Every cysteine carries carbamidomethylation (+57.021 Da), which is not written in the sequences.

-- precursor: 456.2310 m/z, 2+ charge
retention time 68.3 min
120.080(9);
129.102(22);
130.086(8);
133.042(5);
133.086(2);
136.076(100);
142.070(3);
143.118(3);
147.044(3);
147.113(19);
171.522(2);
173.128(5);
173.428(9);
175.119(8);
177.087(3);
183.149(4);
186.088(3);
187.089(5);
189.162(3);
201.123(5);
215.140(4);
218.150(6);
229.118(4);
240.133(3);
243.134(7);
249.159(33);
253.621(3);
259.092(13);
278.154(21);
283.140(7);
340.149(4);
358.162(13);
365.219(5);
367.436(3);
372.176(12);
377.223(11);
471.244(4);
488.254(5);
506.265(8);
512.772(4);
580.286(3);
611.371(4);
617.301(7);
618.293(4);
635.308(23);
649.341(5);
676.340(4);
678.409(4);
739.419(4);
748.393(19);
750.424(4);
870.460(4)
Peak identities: 147.113 y1, 278.154 y2, 377.223 y3, 506.265 y4, 635.308 y5, 748.393 y6, 129.102 y1-H2O, 130.086 y1-NH3, 488.254 y4-H2O, 617.301 y5-H2O, 249.159 a2, 201.123 internal EV-CO, 215.140 internal LE-CO, 229.118 internal EV, 243.134 internal LE, 259.092 internal EE, 340.149 internal EEV-H2O, 358.162 internal EEV, 372.176 internal LEE, 471.244 internal LEEV, 136.076 Imm-Y
Putative peptide: YLEEVMK
Estimated confidence: 99%
Could also be: n/a
Precursor mass error: +0.5 ppm; Matched intensity: 72%; Bond coverage: 6 of 6; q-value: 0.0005; From protein: Phosphoacetylglucosamine mutase (PGM3, O95394); Taxon: Homo sapiens; Neutral mass: 910.447 Da

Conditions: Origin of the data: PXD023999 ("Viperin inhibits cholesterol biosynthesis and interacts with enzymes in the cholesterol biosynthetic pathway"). Sample organism: Homo sapiens. The study asks how the antiviral protein viperin affects cholesterol biosynthesis and which proteins it binds. FLAG-tagged viperin or empty vector was expressed in HEK293T cells, and anti-FLAG immunoprecipitates were analysed by label-free proteomics in triplicate to define the viperin interactome. Recorded for this sample: strain: HEK293T; material: cells; genotype: 3x-FLAG empty vector; treatment: anti-FLAG pull-down; extract: anti-FLAG immunoprecipitation. Enzyme: trypsin. Acquisition details: instrument Orbitrap Fusion, fragmentation HCD.